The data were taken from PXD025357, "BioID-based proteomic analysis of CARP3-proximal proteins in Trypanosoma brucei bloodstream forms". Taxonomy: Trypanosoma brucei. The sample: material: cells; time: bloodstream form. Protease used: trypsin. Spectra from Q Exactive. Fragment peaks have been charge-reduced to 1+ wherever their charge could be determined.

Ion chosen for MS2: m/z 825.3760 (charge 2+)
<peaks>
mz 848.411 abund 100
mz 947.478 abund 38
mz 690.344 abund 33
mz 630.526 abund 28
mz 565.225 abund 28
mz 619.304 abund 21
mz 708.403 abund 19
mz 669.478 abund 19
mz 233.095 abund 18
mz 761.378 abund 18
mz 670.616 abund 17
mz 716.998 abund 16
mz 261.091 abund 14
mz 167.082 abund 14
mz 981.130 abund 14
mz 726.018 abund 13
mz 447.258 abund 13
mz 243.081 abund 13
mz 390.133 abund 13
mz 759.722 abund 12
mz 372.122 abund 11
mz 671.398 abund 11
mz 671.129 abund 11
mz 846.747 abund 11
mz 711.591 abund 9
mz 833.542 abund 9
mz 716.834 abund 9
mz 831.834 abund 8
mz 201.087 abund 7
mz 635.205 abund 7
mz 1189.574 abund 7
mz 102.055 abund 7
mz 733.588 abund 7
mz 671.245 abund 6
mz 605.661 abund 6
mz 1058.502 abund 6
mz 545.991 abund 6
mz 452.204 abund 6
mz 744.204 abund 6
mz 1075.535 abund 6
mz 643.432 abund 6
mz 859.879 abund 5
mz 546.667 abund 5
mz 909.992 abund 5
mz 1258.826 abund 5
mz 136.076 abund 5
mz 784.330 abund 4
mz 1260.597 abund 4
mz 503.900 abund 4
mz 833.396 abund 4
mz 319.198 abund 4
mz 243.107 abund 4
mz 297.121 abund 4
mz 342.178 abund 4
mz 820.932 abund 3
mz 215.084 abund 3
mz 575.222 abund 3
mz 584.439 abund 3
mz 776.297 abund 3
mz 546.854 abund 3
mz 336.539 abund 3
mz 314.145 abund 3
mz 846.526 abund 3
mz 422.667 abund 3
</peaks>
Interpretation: EMEANQVSAAGDQTAK
Estimated confidence: very strong
Competing matches: none found
PTMs: none | Calculated monoisotopic mass: 1648.7363 Da | Mass error: +0.7 ppm | Intensity explained: 49% | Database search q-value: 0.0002 | Protein's organism: Trypanosoma brucei | Observed mass: 1648.737 Da | Residues whose order the peaks leave open: E1-M2, G11-D12, T14-K16
Marked peaks:
102.055 → a1
201.087 → internal EA
233.095 → a2
243.081 → b2-H2O
243.107 → internal NQ
261.091 → b2
314.145 → internal ANQ
319.198 → y3
342.178 → internal NQV
372.122 → b3-H2O
390.133 → b3
447.258 → y4
575.222 → b5
619.304 → y6
690.344 → y7
761.378 → y8
784.330 → b7-H2O
848.411 → y9
947.478 → y10
1058.502 → y11-NH3
1075.535 → y11
1189.574 → y12